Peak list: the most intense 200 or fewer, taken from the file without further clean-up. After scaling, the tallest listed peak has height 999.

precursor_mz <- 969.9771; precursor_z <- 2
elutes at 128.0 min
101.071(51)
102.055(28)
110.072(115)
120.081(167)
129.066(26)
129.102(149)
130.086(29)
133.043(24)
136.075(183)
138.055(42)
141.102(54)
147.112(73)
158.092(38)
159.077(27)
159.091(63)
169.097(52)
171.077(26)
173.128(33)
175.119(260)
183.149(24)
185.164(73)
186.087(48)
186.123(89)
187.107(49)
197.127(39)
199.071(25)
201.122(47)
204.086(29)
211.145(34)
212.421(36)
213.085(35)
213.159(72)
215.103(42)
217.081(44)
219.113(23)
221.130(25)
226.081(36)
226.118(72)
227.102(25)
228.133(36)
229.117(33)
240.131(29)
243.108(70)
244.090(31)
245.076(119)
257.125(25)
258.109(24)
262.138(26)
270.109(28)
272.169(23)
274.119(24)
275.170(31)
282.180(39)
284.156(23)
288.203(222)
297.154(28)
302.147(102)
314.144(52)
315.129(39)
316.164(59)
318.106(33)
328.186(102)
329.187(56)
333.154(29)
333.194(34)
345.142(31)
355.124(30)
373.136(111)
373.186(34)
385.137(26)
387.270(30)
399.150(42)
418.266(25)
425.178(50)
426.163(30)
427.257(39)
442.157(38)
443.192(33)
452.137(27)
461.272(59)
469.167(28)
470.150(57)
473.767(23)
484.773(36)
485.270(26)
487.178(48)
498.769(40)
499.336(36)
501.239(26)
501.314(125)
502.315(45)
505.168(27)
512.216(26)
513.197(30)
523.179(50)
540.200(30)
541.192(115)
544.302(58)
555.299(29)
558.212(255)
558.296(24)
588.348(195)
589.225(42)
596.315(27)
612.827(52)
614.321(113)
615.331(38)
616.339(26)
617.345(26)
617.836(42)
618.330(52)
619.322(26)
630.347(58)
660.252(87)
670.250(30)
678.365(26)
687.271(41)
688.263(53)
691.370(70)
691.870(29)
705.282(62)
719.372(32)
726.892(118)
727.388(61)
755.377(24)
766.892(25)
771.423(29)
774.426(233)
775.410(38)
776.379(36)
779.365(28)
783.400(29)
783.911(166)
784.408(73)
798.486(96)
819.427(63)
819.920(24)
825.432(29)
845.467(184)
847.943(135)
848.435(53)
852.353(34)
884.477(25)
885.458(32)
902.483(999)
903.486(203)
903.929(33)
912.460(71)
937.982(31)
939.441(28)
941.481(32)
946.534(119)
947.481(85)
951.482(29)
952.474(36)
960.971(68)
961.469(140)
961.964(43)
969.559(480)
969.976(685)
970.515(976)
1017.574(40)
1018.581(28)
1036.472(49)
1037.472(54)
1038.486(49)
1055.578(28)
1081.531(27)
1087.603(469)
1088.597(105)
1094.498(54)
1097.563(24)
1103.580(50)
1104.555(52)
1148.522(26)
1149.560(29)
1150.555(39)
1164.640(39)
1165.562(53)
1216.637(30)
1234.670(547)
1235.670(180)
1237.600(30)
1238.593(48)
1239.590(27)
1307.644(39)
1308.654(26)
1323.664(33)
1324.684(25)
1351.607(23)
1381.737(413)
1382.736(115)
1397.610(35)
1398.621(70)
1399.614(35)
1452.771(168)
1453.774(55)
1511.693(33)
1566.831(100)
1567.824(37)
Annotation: y(8) at 902.483, p++ at 969.976, y(10) at 1234.670, y(9) at 1087.603, y(11) at 1381.737, y(1) at 175.119, b(6) at 558.212, y(6) at 774.426, y(2) at 288.203, y(8) isotope at 903.486, y(5) at 588.348, y(7) at 845.467, y(10) isotope at 1235.670, y(12) at 1452.771, immonium F at 120.081, y(13)++ at 783.911, p-NH3++ at 961.469, y(15)++ at 847.943, y(4) at 501.314, b(2) at 245.076, y(12)++ at 726.892, b(6)-NH3 at 541.192, y(11) isotope at 1382.736, b(4) at 373.136, y(9) isotope at 1088.597, y(13) at 1566.831, internal-VL-CO at 185.164, y(13)++ isotope at 784.408, internal-VL at 213.159, y(16)++ at 912.460, y(11)++ at 691.370, internal-GAN at 243.108, p-H2O++ at 960.971, immonium W at 159.091, y(14)++ at 819.427, b(7) at 705.282, y(12)++ isotope at 727.388, y(9)++ at 544.302, b(5)-NH3 at 470.150, y(12) isotope at 1453.774, b(9) at 1037.472, b(10) at 1094.498, b(7)-NH3 at 688.263, internal-GANA at 314.144, internal-GA-CO at 101.071, internal-AN at 186.087, b(5) at 487.178, y(4) isotope at 502.315, a(2) at 217.081, p-NH3++ isotope at 961.964, y(10)++ at 617.836, b(7)-H2O at 687.271, y(1)-NH3 at 158.092, y(13)-NH3++ at 775.410, y(13) isotope at 1567.824, internal-FK(cam) at 333.194, b(8) at 852.353, y(8)-NH3 at 885.458, a(4) at 345.142, y(3) at 387.270, b(6)-H2O at 540.200, b(4)-H2O at 355.124, y(11)++ isotope at 691.870, internal-NAF at 333.154, b(5)-H2O at 469.167, immonium E at 102.055, internal-GA at 129.066, internal-ANA at 257.125, y(8)-H2O at 884.477, internal-WS at 274.119, internal-EGA at 258.109, b(12) at 1351.607, internal-AF at 219.113
Best candidate: DEGANAFFK(cam)GAWSNVLR, probability 90%
Formula: C87H127N25O26 | Monoisotopic mass: 1937.9384 Da | Intensity explained: 56% | Bond coverage: 16 of 16 | Protein's organism: Mus musculus | Residues whose order the peaks leave open: none

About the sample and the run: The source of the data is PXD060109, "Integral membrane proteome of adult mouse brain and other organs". Sample origin: Mus musculus. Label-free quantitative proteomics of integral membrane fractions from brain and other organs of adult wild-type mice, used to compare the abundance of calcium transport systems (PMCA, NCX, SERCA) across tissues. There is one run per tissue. Recorded for this sample: genotype: wild type; material: skeletal muscle; extract: integral membrane fraction (carbonate-extracted); time: adult. Digestion protease: trypsin.